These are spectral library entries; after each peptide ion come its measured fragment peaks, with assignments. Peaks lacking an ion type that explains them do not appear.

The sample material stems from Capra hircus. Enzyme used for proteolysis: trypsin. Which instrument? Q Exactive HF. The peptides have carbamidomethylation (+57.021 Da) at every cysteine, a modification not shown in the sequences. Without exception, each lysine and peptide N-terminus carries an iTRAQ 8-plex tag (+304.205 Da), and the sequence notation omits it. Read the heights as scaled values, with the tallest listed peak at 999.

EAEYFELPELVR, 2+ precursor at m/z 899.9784
102.055 128 imm. E
112.086 104 imm. R-NH3
136.076 192 imm. Y
175.119 849 y1
274.190 143 y2
340.188 577 internal ELP
387.270 208 y3
406.257 244 a1
434.250 999 b1
439.257 102 internal PELV
505.289 247 b2
596.340 280 y5-NH3
613.369 406 y5
634.331 425 b3
726.455 371 y6
797.396 272 b4
855.492 116 y7
944.465 131 b5
1002.549 116 y8
1073.508 317 b6
1165.617 115 y9
1365.717 174 y11
Probability correct: 99%